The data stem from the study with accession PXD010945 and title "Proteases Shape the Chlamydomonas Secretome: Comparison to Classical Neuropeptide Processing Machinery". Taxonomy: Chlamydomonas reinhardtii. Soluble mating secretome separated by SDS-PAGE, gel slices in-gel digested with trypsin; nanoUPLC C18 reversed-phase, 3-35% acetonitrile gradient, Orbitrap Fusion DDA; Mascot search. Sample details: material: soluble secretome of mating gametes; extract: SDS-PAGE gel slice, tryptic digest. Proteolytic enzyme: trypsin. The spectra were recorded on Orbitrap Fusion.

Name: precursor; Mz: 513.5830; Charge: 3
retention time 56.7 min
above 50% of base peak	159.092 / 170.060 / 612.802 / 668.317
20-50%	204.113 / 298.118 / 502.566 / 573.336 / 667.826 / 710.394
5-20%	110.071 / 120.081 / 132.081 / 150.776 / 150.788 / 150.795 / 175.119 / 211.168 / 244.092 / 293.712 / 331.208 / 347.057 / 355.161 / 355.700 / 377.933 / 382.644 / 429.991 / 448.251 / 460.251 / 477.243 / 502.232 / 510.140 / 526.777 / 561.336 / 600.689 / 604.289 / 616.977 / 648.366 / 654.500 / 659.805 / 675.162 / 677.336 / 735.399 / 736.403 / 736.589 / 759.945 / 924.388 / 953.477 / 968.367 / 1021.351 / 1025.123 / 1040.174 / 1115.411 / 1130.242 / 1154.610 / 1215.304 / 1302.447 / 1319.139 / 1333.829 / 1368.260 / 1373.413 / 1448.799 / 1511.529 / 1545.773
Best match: WQGDVNEHLEGVR - 0.99
Chemical formula: C66H99N21O22 | Mass error: -0.1 ppm | Cleavages seen: 8 of 12 | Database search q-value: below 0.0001 | Protein: heme oxygenase (biliverdin-producing) (CHLRE_10g423500v5, A0A2K3D9D4) | Protein positions: 212-224 | Taxon: Chlamydomonas reinhardtii | Neutral mass: 1537.727 Da | Stretches of unproven order: W1-Q2, G3-D4, N6-E7, G11-V12
Peak identities:
110.071: imm. H
159.092: imm. W
175.119: y1
244.092: internal NE
298.118: b2-NH3
331.208: y3
355.700: y6++
460.251: y4
477.243: y8++
526.777: y9++
573.336: y5
604.289: y11-NH3++
612.802: y11++
667.826: y12-H2O++
668.317: y12-NH3++
710.394: y6
953.477: y8